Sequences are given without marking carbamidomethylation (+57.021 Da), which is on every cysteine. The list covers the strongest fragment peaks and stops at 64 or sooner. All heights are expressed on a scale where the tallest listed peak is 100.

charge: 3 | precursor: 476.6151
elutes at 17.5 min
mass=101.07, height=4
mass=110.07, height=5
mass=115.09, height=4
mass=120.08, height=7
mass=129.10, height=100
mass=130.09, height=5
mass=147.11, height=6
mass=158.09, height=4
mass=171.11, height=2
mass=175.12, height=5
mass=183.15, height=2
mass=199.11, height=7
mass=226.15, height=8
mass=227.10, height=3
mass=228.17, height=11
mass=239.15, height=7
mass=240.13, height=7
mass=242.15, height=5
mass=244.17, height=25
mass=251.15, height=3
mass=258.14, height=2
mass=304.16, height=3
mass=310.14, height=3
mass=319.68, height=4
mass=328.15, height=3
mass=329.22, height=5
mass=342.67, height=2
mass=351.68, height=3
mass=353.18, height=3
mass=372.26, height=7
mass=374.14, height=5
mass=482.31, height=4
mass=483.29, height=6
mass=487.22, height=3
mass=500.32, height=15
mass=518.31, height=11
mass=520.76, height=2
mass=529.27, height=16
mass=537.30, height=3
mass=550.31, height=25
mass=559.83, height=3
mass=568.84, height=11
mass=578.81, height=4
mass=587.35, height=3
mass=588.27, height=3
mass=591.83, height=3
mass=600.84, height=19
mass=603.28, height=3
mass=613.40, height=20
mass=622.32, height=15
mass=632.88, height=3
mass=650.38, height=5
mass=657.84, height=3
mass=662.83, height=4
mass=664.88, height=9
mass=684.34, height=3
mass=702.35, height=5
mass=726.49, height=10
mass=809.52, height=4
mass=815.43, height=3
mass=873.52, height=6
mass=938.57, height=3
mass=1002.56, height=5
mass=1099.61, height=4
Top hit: VKTPEM(ox)IIQKPK (confident)
PTMs: oxidation on M6
Intensity explained: 76%
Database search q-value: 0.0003
Source protein: Neuroblast differentiation-associated protein AHNAK (AHNAK, Q09666)
Organism: Homo sapiens
Observed mass: 1426.823 Da
Assigned peaks: 101.07: immonium Q, 129.10: y1-H2O+, 130.09: y1-NH3+, 147.11: y1+, 171.11: int TP-CO, 199.11: int TP, 226.15: y2-H2O+, 227.10: int PE, 228.17: b2+, 242.15: y4-NH3++, 244.17: y2+, 310.14: int TPE-H2O, 328.15: int TPE, 329.22: b3+, 342.67: b6-H2O++, 351.68: b6++, 372.26: y3+, 374.14: int PEM(ox), 482.31: y4-H2O+, 483.29: y4-NH3+, 487.22: int PEM(ox)I, 500.32: y4+, 518.31: y9-CH4SO++, 537.30: b5-H2O+, 550.31: y9++, 568.84: y10-CH4SO++, 591.83: y10-H2O++, 600.84: y10++, 613.40: y5+, 632.88: y11-CH4SO++, 664.88: y11++, 684.34: b6-H2O+, 702.35: b6+, 726.49: y6+, 809.52: y7-CH4SO+, 815.43: b7+, 873.52: y7+, 938.57: y8-CH4SO+, 1002.56: y8+, 1099.61: y9+

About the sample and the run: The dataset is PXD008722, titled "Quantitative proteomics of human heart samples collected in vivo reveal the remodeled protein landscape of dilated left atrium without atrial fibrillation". Sample organism: Homo sapiens. Sample details: material: right atrium biopsy; clinical group: mitral valve regurgitation; fraction: 10. Proteolysis was carried out with trypsin. Run on Q Exactive, fragmented with HCD.